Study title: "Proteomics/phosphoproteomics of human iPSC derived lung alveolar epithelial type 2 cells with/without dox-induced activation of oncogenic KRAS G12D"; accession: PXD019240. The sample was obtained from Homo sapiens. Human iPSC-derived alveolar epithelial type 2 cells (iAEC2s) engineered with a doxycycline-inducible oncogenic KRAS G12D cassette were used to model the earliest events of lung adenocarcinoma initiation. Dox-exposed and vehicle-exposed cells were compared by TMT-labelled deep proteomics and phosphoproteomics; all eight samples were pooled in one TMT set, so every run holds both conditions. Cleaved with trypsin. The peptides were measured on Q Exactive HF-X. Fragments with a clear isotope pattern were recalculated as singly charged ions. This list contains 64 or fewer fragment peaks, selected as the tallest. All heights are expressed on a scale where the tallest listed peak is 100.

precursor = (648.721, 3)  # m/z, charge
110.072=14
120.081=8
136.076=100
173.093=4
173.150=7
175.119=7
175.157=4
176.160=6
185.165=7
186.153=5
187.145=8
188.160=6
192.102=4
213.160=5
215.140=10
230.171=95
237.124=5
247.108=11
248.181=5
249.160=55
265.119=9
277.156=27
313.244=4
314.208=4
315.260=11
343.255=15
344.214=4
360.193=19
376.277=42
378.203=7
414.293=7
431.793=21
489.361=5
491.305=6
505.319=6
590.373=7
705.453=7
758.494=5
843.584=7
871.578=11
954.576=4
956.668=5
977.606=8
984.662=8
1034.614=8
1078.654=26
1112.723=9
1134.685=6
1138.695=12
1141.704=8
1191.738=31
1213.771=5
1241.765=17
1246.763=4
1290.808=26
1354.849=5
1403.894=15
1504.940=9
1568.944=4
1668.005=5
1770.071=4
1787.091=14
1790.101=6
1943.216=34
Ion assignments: 136.08 (imm. Y), 185.17 (int. LV-CO), 187.15 (int. TL-CO), 213.16 (int. LV), 215.14 (int. TL), 230.17 (intact tag), 237.12 (int. YT-CO), 247.11 (int. YT-H2O), 249.16 (a2), 265.12 (int. YT), 277.16 (b2), 314.21 (int. TLV), 360.19 (int. LYT-H2O), 376.28 (y1), 378.20 (int. LYT), 431.79 (y3(2+)), 505.32 (y2), 977.61 (y4), 1078.65 (y5), 1191.74 (y6), 1290.81 (y7), 1403.89 (y8), 1504.94 (y9), 1668.01 (y10)
Peptide candidates:
1. YLYTLVITDK(tmt)EK(tmt), confident, 99%
Monoisotopic mass: 1943.1385 Da; Bonds covered: 10 of 11; Taxon: Homo sapiens; Measured neutral mass: 1943.141 Da; Residues the ladder does not order: Y1-L2